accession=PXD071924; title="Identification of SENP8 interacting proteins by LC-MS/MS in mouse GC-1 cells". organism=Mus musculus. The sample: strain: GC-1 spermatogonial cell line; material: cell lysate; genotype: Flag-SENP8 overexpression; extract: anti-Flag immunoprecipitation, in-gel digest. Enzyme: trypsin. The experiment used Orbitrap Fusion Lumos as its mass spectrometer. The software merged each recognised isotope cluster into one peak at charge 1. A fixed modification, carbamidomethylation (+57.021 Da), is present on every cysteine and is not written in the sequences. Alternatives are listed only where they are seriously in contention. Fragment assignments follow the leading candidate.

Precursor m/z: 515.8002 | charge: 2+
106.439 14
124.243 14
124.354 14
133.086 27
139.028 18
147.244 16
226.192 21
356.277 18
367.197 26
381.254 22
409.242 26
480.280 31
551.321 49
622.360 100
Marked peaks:
551.321: y4
622.360: y5 +A
409.242: b4
480.280: b5 +A
Call: [Gln->pyro-Glu]-QLALAEKFK
ID confidence: 0.85
Formula: C49H79N11O13
Theoretical neutral mass: 1029.5859 Da
Error: -0.0 ppm
Bond coverage: 2 of 8
Protein: Ribosomal RNA processing protein 36 homolog (Rrp36, Q3UFY0)
Organism: Mus musculus
Measured neutral mass: 1029.586 Da